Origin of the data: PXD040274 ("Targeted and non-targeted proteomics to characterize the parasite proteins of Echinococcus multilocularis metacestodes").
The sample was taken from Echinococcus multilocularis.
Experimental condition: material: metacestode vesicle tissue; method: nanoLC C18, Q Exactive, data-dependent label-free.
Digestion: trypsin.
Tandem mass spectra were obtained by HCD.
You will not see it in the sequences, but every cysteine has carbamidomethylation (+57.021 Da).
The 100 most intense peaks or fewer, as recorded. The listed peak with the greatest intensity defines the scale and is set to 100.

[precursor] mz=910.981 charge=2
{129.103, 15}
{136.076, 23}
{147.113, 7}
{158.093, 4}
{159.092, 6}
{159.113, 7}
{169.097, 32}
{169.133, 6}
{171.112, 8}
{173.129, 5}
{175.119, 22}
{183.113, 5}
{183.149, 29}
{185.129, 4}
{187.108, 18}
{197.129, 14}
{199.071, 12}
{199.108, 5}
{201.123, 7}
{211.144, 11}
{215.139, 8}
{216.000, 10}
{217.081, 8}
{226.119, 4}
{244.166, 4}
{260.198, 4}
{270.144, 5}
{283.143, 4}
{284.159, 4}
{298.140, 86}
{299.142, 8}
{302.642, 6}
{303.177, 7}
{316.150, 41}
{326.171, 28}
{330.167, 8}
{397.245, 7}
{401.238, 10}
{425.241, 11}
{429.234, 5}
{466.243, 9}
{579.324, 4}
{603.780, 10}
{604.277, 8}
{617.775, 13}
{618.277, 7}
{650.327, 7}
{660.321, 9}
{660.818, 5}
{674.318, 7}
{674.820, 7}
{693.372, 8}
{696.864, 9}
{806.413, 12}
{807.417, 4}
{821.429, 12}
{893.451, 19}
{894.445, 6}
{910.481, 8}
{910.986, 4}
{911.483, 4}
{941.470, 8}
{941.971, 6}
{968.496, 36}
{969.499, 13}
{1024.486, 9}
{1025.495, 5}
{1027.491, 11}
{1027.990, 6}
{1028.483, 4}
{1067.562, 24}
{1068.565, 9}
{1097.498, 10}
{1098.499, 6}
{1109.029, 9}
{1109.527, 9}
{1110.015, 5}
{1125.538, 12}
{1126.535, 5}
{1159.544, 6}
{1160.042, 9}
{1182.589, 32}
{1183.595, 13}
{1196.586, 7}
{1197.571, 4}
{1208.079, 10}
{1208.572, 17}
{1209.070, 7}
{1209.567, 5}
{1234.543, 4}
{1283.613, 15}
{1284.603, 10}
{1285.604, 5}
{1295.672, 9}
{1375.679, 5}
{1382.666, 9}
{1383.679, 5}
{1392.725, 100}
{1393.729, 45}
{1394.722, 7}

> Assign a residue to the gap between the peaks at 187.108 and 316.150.
Peak-to-peak difference 129.042; matches glutamate (E), residue mass 129.043.

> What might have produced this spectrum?
VSEIPIDVFQNLYQR
Est. probability: 0.99

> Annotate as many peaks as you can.
y1 +R 175.119; y2 +Q 303.177; y3 +Y 466.243; y4 +L 579.324; y5 +N 693.372; y6 +Q 821.429; y7 +F 968.496; y8 +V 1067.562; y9 +D 1182.589; y10 +I 1295.672; y11 +P 1392.725; y11++ 696.864; b2 +VS 187.108; b3 +E 316.150; b4 +I 429.234; y1-NH3 158.093; b2-H2O 169.097; b3-H2O 298.140; a2 159.113; a4 401.238; precursor++ 910.986; int IP-CO 183.149; int SE-H2O 199.071; int IP 211.144; int SE 217.081; int PID 326.171; int SEI 330.167; int PIDV 425.241; Y immonium 136.076; b3-H2O M+1 299.142; precursor++ M+1 911.483; y7 M+1 969.499; y8 M+1 1068.565; y9 M+1 1183.595; y11 M+1 1393.729; y11 M+2 1394.722

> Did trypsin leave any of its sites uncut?
None present.

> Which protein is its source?
Protein FAM91A1 (EmuJ_000747500, A0A068Y5Z3), residues 221 to 235.

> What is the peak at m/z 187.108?
The peak at m/z 187.108 is the ion b2, which here means the first 2 residues (VS), charge 1+.